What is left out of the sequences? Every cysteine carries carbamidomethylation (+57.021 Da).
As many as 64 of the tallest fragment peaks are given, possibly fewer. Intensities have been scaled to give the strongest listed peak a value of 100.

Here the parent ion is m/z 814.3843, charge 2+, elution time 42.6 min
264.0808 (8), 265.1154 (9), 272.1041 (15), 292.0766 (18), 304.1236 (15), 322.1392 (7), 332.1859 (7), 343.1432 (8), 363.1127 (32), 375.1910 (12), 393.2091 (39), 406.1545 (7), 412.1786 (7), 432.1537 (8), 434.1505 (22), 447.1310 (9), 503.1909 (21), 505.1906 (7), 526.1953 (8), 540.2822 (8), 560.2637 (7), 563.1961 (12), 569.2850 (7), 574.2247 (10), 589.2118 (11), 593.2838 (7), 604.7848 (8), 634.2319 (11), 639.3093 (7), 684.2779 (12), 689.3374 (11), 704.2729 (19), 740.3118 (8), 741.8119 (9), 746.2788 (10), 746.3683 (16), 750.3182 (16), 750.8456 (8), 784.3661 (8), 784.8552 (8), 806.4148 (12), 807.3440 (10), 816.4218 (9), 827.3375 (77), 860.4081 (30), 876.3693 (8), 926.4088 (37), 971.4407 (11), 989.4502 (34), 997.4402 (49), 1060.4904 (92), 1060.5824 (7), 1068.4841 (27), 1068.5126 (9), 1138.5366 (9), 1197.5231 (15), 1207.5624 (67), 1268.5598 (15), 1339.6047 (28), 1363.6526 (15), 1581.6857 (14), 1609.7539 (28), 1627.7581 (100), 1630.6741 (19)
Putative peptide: YTGVFAENGEDIQGK (99%)
PTMs: none; Calculated monoisotopic mass: 1626.7526 Da; Precursor mass error: +0.9 ppm; Explained intensity: 37%; Backbone bonds with an ion: 9 of 14; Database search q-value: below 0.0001; Observed mass: 1626.754 Da; Residues whose order the peaks leave open: Y1-T2, D11-K15
Peak identities:
  265.1154 b2
  304.1236 b3-H2O
  322.1392 b3
  639.3093 b6
  689.3374 y6
  746.3683 y7
  860.4081 y8
  971.4407 y9-H2O
  989.4502 y9
  1060.4904 y10
  1068.4841 b10
  1207.5624 y11
  1363.6526 y13
  1627.7581 precursor

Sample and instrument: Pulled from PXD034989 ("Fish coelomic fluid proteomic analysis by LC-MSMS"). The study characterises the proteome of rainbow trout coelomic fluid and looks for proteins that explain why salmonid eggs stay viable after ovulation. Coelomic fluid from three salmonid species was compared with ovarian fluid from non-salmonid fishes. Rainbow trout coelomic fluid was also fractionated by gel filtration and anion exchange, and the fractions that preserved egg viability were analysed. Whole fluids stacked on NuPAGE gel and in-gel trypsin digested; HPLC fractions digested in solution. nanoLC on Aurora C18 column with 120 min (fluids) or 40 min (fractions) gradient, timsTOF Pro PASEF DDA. Cleaved with trypsin. The peptides were measured on timsTOF Pro.